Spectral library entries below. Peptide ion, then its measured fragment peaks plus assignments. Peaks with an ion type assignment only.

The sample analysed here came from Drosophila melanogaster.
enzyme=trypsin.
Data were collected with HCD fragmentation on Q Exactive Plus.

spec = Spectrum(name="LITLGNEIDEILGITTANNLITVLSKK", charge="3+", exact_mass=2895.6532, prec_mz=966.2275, peak_list={1686.025: (268, "y16"), 1572.934: (482, "y15"), 1402.829: (567, "y13"), 1335.751: (524, "y25++"), 1301.781: (136, "y12"), 1285.227: (285, "y24++"), 1228.685: (696, "y23++"), 1129.697: (192, "y10"), 1098.572: (128, "b10"), 1078.633: (223, "y20++"), 1022.089: (187, "y19++"), 843.513: (177, "y16++"), 788.525: (146, "y7"), 675.439: (205, "y6"), 475.324: (179, "y4"), 423.297: (171, "b4-H2O"), 362.240: (171, "y3"), 328.223: (416, "b3"), 310.213: (393, "b3-H2O"), 284.197: (148, "int ILG"), 227.176: (655, "b2"), 215.139: (339, "int IT"), 201.124: (203, "int TV"), 199.181: (1000, "a2")})
Match probability: 99%

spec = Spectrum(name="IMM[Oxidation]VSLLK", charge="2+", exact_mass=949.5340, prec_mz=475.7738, peak_list={837.456: (83, "y7"), 773.458: (35, "y7-CH4SO"), 706.417: (117, "y6"), 642.418: (57, "y6-CH4SO"), 559.382: (56, "y5"), 460.313: (32, "y4"), 419.232: (83, "y7++"), 260.197: (33, "y2"), 245.132: (30, "b2"), 227.175: (22, "int LL"), 217.137: (179, "a2"), 201.123: (34, "int SL"), 199.181: (39, "int LL-CO"), 147.113: (132, "y1"), 130.087: (56, "y1-NH3"), 129.102: (290, "y1-H2O"), 104.053: (42, "Imm-M"), 86.097: (1000, "Imm-L/I"), 84.081: (159, "Imm-K-NH3"), 72.082: (169, "Imm-V")})
Match probability: 99%

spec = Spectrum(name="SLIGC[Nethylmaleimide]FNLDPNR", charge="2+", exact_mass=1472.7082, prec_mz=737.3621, peak_list={1273.598: (247, "y10"), 1160.516: (875, "y9"), 1103.496: (202, "y8"), 875.437: (315, "y7"), 728.370: (277, "y6"), 637.304: (78, "y10++"), 614.326: (174, "y5"), 501.242: (238, "y4"), 399.170: (71, "int IGC[Nethylmaleimide]"), 386.215: (1000, "y3"), 371.228: (45, "b4"), 369.188: (48, "y3-NH3"), 314.208: (68, "b3"), 229.118: (43, "int LD"), 228.134: (75, "int NL"), 227.176: (78, "int LI"), 201.124: (854, "b2"), 199.181: (143, "int LI-CO"), 183.113: (69, "b2-H2O"), 175.119: (218, "y1"), 173.129: (897, "a2"), 171.113: (62, "int IG"), 158.092: (46, "y1-NH3"), 143.118: (54, "int IG-CO"), 120.081: (384, "Imm-F")})
Match probability: 99%

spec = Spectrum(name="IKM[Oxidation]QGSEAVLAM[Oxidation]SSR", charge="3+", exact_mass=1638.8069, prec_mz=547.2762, peak_list={960.484: (253, "b9"), 943.459: (90, "b9-NH3"), 861.415: (326, "b8"), 797.418: (129, "b8-CH4SO"), 779.408: (197, "y7"), 680.340: (771, "y6"), 616.342: (354, "y6-CH4SO"), 567.255: (1000, "y5"), 503.258: (492, "y5-CH4SO"), 496.218: (380, "y4"), 480.745: (175, "b9++"), 432.221: (154, "y4-CH4SO"), 431.211: (271, "b8++"), 417.216: (109, "y8-NH3++"), 349.184: (262, "y3"), 340.674: (263, "y6++"), 284.132: (230, "y5++"), 262.152: (110, "y2"), 175.119: (301, "y1")})
Match probability: 98%

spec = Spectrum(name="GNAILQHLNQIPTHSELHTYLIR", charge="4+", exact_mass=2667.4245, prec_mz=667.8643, peak_list={1466.778: (102, "y12"), 1131.615: (146, "y9"), 1089.580: (163, "b10"), 1072.554: (66, "b10-NH3"), 1044.583: (80, "y8"), 1036.557: (99, "y17++"), 968.528: (111, "y16++ isotope"), 968.026: (79, "y16++"), 915.542: (89, "y7"), 911.984: (137, "y15++ isotope"), 911.485: (91, "y15++"), 847.478: (107, "b8"), 833.126: (201, "y21+++"), 809.783: (329, "y20+++ isotope"), 809.448: (186, "y20+++"), 802.458: (140, "y6"), 771.754: (265, "y19+++"), 733.891: (1000, "y12++"), 724.886: (188, "y12-H2O++"), 717.367: (55, "b7-NH3"), 691.373: (177, "y17+++"), 685.366: (149, "y11++"), 665.397: (163, "y5"), 634.842: (229, "y10++"), 625.836: (71, "y10-H2O++"), 564.350: (70, "y4"), 545.294: (130, "b10++"), 536.781: (66, "b10-NH3++"), 489.597: (149, "y12+++"), 379.209: (73, "int LQH"), 356.193: (122, "b4"), 339.166: (74, "b4-NH3"), 243.109: (423, "b3"), 199.108: (136, "int PT")})
Match probability: 99%